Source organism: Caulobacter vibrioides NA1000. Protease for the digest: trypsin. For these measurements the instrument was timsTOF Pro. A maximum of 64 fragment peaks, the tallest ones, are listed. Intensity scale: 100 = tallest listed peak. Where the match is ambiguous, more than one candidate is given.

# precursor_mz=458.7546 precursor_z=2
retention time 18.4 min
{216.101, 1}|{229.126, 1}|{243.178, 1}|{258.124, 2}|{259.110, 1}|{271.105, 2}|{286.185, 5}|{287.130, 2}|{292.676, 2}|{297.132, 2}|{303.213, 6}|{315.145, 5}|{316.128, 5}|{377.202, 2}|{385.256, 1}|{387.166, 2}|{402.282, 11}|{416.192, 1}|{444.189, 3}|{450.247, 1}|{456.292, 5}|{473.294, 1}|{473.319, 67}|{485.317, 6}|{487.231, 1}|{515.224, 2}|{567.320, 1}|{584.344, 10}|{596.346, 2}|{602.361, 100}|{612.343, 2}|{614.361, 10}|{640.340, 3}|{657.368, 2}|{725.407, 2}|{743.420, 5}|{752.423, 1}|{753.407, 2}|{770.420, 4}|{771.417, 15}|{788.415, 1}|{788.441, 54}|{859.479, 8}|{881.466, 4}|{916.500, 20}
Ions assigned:
258.124  int. AW
286.185  y2-NH3
292.676  y5-H2O++
297.132  b3-H2O
303.213  y2
315.145  b3
316.128  int. WE
385.256  y3-NH3
387.166  int. AWE
402.282  y3
416.192  a4
444.189  b4
456.292  y4-NH3
473.319  y4
487.231  a5
515.224  b5
602.361  y5
771.417  y6-NH3
788.441  y6
859.479  y7
916.500  precursor
Ranking: {"GAWEAVKR": "99%"}
Theoretical neutral mass: 915.4926 Da; Precursor error: +2.2 ppm; Intensity explained: 82%; Cleavages seen: 6 of 7; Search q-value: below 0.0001; Protein: NAD-specific glutamate dehydrogenase GdhZ (gdhZ, A0A0H3C571); Species: Caulobacter vibrioides